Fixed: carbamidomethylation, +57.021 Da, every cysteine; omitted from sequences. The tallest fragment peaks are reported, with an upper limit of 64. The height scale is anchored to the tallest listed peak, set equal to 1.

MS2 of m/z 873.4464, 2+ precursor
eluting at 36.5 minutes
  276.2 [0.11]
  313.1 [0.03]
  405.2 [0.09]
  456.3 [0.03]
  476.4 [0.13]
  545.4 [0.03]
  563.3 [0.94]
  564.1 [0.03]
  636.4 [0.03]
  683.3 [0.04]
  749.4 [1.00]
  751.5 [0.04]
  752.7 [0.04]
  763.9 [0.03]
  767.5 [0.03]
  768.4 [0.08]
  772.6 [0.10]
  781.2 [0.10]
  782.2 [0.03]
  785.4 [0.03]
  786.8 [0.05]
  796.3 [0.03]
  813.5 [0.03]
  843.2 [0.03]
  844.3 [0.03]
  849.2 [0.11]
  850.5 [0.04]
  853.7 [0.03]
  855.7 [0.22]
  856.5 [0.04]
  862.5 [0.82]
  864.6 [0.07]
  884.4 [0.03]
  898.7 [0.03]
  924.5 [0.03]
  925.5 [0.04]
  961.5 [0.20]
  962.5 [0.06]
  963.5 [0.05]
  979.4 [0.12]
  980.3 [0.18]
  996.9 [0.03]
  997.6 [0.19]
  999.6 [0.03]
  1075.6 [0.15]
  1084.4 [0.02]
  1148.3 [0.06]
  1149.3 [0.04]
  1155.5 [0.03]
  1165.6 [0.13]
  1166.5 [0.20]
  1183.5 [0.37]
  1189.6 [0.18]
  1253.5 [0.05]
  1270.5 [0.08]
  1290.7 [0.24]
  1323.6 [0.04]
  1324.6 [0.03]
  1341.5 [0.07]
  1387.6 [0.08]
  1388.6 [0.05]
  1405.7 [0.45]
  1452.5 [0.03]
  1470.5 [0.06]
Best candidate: ALGVDTNNVLWSAETR, probability 0.99
PTMs: none
Chemical formula: C75H120N22O26
Intensity explained: 72%
Residues whose order the peaks leave open: A1-L2, G3-V4, T15-R16
Ion assignments: y6 = 749.4; y5 = 563.3; y7 = 862.5; y12 = 1405.7; b11 = 1183.5; y11 = 1290.7; y8 = 961.5; b10 = 997.6; y10 = 1189.6; y9 = 1075.6; b11-H2O = 1165.6; y4 = 476.4; b10-H2O = 979.4; y2 = 276.2; y14++ = 781.2; y14-H2O++ = 772.6; y3 = 405.2; b8-NH3 = 768.4; prec-H2O++ = 864.6; y8 isotope = 962.5; b5 = 456.3; b8 = 785.4; b9 = 884.4

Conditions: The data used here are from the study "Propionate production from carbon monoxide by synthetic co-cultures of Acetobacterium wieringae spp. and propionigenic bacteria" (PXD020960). Organisms in this study: Acetobacterium wieringae and Anaerotignum neopropionicum DSM 3847. Sample details: strain: Acetobacterium wieringae strain JM + Anaerotignum neopropionicum DSM 3847; material: cell pellet; treatment: carbon monoxide with 20 mM acetate; medium: basal medium with 1 mM formate, 0.1 g/L yeast extract, 20 mM acetate, CO/N2/CO2 (50:30:20) headspace; time: day 15; extract: SDS lysate, in-gel trypsin digest; fraction: gel slice 1. For digestion, trypsin was used. These are CID spectra acquired on LTQ Orbitrap. Fragment tolerance: 0.5 m/z.